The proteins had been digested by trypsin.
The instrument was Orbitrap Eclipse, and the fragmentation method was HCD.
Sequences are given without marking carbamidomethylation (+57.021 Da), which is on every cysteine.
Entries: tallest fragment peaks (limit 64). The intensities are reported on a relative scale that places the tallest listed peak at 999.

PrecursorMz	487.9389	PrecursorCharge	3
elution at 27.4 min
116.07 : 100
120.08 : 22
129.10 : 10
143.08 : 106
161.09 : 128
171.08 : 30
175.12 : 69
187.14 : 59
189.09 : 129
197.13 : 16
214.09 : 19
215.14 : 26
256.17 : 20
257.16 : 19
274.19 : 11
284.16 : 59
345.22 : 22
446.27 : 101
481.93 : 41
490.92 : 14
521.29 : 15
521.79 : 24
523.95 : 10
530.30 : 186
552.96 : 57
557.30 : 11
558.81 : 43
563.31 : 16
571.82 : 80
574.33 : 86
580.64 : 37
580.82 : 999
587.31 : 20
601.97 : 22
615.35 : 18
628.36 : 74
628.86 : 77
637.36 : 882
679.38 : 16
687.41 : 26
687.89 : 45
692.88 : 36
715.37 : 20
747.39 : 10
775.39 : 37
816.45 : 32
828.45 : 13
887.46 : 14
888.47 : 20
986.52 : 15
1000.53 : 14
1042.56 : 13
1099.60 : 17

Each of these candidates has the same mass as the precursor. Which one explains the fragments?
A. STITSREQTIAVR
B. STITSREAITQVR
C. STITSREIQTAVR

C, which is STITSREIQTAVR. How many b and y ions does each candidate match? 11 for A, 10 for B and 14 for C.

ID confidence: near certain, 99%
Peak annotations: 161.09 (a_2), 171.08 (b_2-18), 175.12 (y_1), 187.14 (internal TI-28), 189.09 (b_2), 197.13 (internal TI-18), 215.14 (internal TI), 257.16 (y_2-17), 274.19 (y_2), 284.16 (b_3-18), 345.22 (y_3), 446.27 (y_4), 481.93 (prec-18^3+), 521.29 (y_9-18^2+), 521.79 (y_9-17^2+), 530.30 (y_9^2+), 557.30 (y_5-17), 571.82 (y_10-18^2+), 574.33 (y_5), 580.82 (y_10^2+), 628.36 (y_11-18^2+), 628.86 (y_11-17^2+), 637.36 (y_11^2+), 679.38 (y_12-17^2+), 687.41 (y_6), 687.89 (y_12^2+), 775.39 (b_7), 816.45 (y_7), 888.47 (b_8), 1042.56 (y_9-17)